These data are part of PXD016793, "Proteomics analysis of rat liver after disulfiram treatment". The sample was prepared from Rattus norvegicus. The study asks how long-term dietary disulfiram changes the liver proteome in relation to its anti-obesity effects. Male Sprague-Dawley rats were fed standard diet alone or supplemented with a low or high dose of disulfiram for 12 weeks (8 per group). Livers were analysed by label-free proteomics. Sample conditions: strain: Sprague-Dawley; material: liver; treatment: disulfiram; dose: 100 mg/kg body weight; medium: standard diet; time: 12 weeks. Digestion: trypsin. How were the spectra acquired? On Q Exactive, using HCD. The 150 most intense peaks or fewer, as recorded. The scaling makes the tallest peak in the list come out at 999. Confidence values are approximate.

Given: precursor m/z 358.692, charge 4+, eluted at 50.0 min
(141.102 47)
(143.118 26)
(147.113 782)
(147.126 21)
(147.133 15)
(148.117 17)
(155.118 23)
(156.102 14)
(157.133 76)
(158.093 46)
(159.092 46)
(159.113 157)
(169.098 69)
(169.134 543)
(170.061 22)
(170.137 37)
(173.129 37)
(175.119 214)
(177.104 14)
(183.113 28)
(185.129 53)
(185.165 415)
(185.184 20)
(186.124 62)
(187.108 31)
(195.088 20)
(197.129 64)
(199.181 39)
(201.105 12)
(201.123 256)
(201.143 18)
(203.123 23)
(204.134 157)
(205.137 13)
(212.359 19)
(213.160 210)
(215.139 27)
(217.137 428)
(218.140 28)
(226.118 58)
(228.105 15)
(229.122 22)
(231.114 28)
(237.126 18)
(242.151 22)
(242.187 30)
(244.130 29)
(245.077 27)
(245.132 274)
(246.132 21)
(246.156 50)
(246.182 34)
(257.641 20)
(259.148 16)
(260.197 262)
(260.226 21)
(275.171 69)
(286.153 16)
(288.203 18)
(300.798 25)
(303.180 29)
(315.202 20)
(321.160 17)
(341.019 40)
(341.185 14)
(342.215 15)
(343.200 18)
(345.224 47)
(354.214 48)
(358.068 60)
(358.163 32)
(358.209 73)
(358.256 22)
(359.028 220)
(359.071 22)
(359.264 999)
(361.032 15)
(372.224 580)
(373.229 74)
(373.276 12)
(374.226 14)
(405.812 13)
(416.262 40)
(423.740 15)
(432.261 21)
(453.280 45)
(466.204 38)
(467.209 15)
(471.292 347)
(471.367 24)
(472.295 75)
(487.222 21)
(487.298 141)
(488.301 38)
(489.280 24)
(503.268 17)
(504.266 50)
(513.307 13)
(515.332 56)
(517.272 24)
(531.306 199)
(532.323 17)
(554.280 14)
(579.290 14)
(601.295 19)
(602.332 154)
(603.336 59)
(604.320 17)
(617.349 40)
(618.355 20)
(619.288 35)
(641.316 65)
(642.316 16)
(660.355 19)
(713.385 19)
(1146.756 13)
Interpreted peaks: {"175.119": "y1", "641.316": "y6", "246.156": "y2", "158.093": "y1-NH3", "466.204": "b5", "303.180": "y3", "195.088": "b2", "321.160": "y6++", "642.316": "y6 isotope", "286.153": "y3-NH3", "467.209": "b5 isotope", "579.290": "b6", "554.280": "y5"}
Putative peptide: HGVDGILVSNHGAR (good)
Mods: none; Theoretical neutral mass: 1430.7379 Da; Bond coverage: 8 of 13; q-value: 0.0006; Protein: 2-Hydroxyacid oxidase 1 (Hao1, B0BNF9); Location: 250-263; Organism: Rattus norvegicus; Measured neutral mass: 1430.739 Da
Likely interfering peptide: LMVPAGK, 2+, precursor 358.21. Ions: y1 147.113, y2 204.134, b2 245.132, y3 275.171, y4 372.224, y5 471.292, y6 602.332